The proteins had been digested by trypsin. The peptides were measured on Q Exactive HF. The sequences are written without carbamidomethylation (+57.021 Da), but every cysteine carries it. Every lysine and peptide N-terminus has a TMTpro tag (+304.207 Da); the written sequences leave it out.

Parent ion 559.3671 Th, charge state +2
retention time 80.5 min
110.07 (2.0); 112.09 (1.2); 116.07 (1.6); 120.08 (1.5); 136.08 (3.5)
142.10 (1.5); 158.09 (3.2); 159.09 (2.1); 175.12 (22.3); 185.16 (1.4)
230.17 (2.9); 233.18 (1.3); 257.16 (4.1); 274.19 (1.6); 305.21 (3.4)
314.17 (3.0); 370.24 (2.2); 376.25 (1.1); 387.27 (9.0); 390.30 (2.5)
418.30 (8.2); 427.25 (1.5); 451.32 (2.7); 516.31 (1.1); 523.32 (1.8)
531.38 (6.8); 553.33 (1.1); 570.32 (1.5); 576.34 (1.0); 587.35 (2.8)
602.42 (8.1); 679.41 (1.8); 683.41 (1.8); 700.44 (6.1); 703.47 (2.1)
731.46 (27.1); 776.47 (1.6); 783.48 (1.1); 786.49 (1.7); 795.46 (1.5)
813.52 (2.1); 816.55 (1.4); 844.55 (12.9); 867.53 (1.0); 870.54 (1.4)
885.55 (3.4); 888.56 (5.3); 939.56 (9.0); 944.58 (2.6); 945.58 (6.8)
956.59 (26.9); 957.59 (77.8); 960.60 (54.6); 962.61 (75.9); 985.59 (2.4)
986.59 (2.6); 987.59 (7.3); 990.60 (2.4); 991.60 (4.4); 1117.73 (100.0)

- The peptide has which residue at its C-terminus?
  Arginine, R.

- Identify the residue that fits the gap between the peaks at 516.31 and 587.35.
  For a gap of 71.04, the match is alanine (A), with residue mass 71.04.

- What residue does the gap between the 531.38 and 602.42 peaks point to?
  A difference of 71.04 is observed; it matches alanine (A), residue mass 71.04.

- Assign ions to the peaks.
  175.12: y1, 274.19: y2, 387.27: y3, 516.31: y4, 587.35: y5, 700.44: y6, 418.30: b1, 531.38: b2, 602.42: b3, 731.46: b4, 844.55: b5, 158.09: y1-NH3, 257.16: y2-NH3, 370.24: y3-NH3, 570.32: y5-NH3, 683.41: y6-NH3, 390.30: a1, 703.47: a4, 816.55: a5, 1117.73: p, 314.17: int(LAE), 427.25: int(LAEL), 112.09: immonium R-NH3, 305.21: intact tag

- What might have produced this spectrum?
  LLAELVR
Probability correct: 99%

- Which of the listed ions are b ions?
  b1, b2, b3, b4 and b5.